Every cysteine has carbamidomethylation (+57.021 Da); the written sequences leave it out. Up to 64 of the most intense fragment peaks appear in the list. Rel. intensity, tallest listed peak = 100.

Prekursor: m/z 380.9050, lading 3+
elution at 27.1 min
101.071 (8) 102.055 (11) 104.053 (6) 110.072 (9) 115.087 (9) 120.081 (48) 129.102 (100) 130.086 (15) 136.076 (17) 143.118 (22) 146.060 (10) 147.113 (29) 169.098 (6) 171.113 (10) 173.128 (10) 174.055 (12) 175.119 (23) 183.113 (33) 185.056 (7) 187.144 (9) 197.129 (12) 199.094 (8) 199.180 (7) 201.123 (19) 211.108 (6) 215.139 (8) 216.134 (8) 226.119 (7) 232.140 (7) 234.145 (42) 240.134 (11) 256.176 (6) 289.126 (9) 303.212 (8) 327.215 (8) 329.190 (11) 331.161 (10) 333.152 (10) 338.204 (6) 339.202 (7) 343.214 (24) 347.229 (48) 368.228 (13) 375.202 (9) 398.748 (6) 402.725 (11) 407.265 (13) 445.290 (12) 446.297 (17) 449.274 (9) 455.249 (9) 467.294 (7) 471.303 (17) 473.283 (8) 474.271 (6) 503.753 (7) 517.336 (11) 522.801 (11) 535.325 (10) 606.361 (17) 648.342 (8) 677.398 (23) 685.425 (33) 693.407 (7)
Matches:
#1 EVVKPAAVLSK, probability 99%
Chemical formula: C52H93N13O15
Monoisotopic mass: 1139.6914 Da
Precursor mass error: +1.5 ppm
Cleavages seen: 7 of 10
Fragment ions: 129.102 (y1-H2O), 347.229 (y3), 234.145 (y2), 685.425 (y7), 147.113 (y1), 343.214 (y7 2+), 677.398 (b7-H2O), 201.123 (a2), 606.361 (b6-H2O), 446.297 (y4), 130.086 (y1-NH3), 368.228 (int. KPAA), 407.265 (y8 2+), 102.055 (a1), 240.134 (int. PAA), 517.336 (y5), 535.325 (b5-H2O), 216.134 (y2-H2O), 215.139 (y4-NH3 2+), 339.202 (b7-H2O 2+), 398.748 (y8-NH3 2+), 211.108 (b2-H2O)

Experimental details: The sample derives from Homo sapiens. The enzyme used for digestion was trypsin. The technique used to fragment the peptides was HCD.